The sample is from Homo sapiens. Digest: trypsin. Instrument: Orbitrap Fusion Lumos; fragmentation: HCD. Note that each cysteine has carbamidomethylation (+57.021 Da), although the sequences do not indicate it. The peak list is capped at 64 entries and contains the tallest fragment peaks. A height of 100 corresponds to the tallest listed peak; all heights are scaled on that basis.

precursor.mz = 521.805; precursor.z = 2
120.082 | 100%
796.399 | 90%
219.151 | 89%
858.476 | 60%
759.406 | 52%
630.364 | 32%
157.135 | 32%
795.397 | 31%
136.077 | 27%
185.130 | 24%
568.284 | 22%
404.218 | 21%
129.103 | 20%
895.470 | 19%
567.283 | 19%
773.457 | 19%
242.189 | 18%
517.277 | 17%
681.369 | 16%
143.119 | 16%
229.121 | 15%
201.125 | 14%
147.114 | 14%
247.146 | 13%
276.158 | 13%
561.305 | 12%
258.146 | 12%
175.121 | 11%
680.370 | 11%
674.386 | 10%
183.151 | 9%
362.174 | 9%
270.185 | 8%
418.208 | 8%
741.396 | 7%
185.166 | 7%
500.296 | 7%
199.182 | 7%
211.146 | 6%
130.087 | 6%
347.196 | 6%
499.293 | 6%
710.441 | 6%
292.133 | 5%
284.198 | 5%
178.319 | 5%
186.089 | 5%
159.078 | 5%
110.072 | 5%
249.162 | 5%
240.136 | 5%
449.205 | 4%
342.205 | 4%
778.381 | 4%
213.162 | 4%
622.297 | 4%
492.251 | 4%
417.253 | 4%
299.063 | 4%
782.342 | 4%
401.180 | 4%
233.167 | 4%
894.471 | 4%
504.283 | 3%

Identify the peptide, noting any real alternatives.
  AIVQ[+0.9840]LVNER (99%)

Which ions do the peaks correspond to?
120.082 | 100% [none]
796.399 | 90% [none]
219.151 | 89% [none]
858.476 | 60% [y7]
759.406 | 52% [y6]
630.364 | 32% [y5]
157.135 | 32% [a2]
795.397 | 31% [none]
136.077 | 27% [none]
185.130 | 24% [b2]
568.284 | 22% [none]
404.218 | 21% [none]
129.103 | 20% [none]
895.470 | 19% [none]
567.283 | 19% [none]
773.457 | 19% [none]
242.189 | 18% [none]
517.277 | 17% [y4]
681.369 | 16% [none]
143.119 | 16% [none]
229.121 | 15% [none]
201.125 | 14% [none]
147.114 | 14% [none]
247.146 | 13% [none]
276.158 | 13% [none]
561.305 | 12% [none]
258.146 | 12% [none]
175.121 | 11% [y1]
680.370 | 11% [none]
674.386 | 10% [none]
183.151 | 9% [none]
362.174 | 9% [none]
270.185 | 8% [none]
418.208 | 8% [y3]
741.396 | 7% [y6-H2O]
185.166 | 7% [none]
500.296 | 7% [none]
199.182 | 7% [none]
211.146 | 6% [none]
130.087 | 6% [none]
347.196 | 6% [none]
499.293 | 6% [none]
710.441 | 6% [none]
292.133 | 5% [none]
284.198 | 5% [b3]
178.319 | 5% [none]
186.089 | 5% [none]
159.078 | 5% [none]
110.072 | 5% [none]
249.162 | 5% [none]
240.136 | 5% [none]
449.205 | 4% [none]
342.205 | 4% [IVQ[+0.9840] internal]
778.381 | 4% [none]
213.162 | 4% [none]
622.297 | 4% [none]
492.251 | 4% [none]
417.253 | 4% [none]
299.063 | 4% [none]
782.342 | 4% [none]
401.180 | 4% [y3-NH3]
233.167 | 4% [none]
894.471 | 4% [none]
504.283 | 3% [none]